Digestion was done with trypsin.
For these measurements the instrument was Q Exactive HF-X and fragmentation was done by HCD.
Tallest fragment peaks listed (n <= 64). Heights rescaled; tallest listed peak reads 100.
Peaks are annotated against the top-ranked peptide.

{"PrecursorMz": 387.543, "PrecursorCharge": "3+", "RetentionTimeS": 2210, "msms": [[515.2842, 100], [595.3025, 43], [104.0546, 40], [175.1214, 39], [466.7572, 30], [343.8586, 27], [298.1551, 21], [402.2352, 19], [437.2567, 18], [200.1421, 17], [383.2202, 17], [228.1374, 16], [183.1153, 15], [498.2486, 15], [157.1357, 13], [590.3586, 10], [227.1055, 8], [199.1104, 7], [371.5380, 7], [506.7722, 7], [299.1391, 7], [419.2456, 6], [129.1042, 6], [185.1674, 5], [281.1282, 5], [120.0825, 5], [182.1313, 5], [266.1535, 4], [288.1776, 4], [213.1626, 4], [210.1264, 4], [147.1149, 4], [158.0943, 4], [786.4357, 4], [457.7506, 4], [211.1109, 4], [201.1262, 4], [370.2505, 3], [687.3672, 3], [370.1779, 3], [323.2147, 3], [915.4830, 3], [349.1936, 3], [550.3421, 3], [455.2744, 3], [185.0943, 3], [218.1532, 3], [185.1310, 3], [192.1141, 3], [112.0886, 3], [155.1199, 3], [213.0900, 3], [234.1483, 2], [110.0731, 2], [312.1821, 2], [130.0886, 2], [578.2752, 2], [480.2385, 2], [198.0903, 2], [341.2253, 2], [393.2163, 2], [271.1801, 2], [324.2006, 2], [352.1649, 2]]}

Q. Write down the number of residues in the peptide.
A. Number of residues: 9.

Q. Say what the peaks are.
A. 175.1214 -> y1, 419.2456 -> y3, 210.1264 -> y3 2+, 288.1776 -> y4 2+, 402.2352 -> y6 2+, 466.7572 -> y7 2+, 515.2842 -> y8 2+, 343.8586 -> y8 3+, 158.0943 -> y1-NH3, 687.3672 -> y5-NH3, 786.4357 -> y6-NH3, 915.4830 -> y7-NH3, 457.7506 -> y7-H2O 2+, 506.7722 -> y8-NH3 2+, 199.1104 -> int. PE-CO, 227.1055 -> int. PE, 104.0546 -> M immonium, 112.0886 -> R-NH3 immonium, 120.0825 -> F immonium

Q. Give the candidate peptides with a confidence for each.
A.
#1 MPEVERPFR 90%